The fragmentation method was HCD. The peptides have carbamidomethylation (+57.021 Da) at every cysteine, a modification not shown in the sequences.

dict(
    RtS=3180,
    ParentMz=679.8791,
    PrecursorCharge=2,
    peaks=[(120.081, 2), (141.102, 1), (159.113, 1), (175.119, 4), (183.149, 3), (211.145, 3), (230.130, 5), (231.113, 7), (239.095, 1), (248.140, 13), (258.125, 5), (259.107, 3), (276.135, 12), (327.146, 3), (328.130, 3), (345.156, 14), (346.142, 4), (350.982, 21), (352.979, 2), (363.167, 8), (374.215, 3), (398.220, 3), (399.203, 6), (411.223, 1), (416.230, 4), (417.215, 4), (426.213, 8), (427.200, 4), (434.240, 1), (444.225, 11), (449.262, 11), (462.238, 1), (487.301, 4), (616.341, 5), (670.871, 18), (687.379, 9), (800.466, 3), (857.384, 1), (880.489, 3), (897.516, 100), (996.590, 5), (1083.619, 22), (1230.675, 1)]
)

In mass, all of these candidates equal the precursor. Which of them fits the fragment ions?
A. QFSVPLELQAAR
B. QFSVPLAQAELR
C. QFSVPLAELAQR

QFSVPLAELAQR, choice C.

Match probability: 0.99
Ion assignments:
120.081  immonium F
175.119  y1
183.149  internal PL-CO
211.145  internal PL
248.140  a2
258.125  b2-H2O
259.107  b2-NH3
276.135  b2
345.156  b3-H2O
346.142  b3-NH3
363.167  b3
374.215  y3
411.223  internal PLAE
434.240  a4
444.225  b4-H2O
449.262  y8 2+
462.238  b4
487.301  y4
616.341  y5
670.871  precursor-H2O 2+
687.379  y6
800.466  y7
880.489  y8-NH3
897.516  y8
996.590  y9
1083.619  y10
1230.675  y11